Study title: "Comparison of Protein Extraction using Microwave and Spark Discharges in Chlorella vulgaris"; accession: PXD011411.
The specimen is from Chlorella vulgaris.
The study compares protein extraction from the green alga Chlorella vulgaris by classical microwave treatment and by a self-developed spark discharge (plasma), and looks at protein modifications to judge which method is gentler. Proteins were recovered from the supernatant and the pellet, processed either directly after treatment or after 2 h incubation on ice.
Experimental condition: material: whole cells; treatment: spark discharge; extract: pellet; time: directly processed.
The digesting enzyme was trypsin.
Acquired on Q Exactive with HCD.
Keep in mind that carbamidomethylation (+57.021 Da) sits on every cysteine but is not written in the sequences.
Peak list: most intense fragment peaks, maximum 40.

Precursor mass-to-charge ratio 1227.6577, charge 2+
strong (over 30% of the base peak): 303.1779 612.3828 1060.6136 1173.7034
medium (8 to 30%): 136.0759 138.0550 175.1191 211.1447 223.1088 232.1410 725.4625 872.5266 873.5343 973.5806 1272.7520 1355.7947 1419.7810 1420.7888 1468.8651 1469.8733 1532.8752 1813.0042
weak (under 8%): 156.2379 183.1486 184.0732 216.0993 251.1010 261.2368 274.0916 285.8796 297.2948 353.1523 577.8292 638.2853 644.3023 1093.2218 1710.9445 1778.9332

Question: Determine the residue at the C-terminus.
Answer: It is arginine (R).

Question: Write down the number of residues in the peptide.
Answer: Number of residues: 23.

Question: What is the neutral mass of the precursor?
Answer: 2453.301 Da, i.e. (m/z − 1.00728) × 2.

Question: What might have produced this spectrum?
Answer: SYLGSATNQIM[Oxidation]VLSTFLPLVAGR
Confidence: 0.99
Alternative assignments: -

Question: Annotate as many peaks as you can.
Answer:
Imm-Y: 136.0759
y1: 175.1191
internal LP-CO: 183.1486
internal LP: 211.1447
internal TN: 216.0993
a2: 223.1088
y2: 232.1410
b2: 251.1010
y3: 303.1779
y6: 612.3828
y7: 725.4625
y8: 872.5266
y9: 973.5806
y10: 1060.6136
y11: 1173.7034
y12: 1272.7520
y13-CH4SO: 1355.7947
y13: 1419.7810
y14: 1532.8752
b17-CH4SO: 1778.9332